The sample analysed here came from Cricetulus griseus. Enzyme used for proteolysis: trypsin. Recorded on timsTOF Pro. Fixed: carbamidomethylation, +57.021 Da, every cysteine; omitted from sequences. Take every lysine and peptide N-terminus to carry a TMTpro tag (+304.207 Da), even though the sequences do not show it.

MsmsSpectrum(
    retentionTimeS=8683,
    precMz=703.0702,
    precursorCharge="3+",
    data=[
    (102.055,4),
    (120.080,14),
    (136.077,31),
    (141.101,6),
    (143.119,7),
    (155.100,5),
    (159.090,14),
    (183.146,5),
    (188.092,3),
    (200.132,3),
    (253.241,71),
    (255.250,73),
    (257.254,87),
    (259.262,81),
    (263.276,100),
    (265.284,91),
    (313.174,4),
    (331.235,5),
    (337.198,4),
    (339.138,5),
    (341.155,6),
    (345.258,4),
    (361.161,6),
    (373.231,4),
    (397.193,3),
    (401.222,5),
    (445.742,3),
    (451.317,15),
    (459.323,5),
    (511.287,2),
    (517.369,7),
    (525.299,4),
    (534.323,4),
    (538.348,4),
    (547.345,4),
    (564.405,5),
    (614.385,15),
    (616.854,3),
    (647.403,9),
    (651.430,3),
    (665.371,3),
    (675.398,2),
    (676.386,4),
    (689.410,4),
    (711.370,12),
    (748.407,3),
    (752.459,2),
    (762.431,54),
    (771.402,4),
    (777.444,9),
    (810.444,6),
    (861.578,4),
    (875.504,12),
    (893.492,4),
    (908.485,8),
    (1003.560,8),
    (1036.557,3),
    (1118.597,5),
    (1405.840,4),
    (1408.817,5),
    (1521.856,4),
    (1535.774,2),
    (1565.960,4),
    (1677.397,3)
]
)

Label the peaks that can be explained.
451.317: y1
614.385: y2
777.444: y3
616.854: y7(2+)
525.299: y10(3+)
534.323: b3
647.403: b4
762.431: b5
875.504: b6
1118.597: b8
102.055: imm E
136.077: imm Y

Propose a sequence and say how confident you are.
ATGIDLENIVYYK
Reliability: 0.99
Next best: none close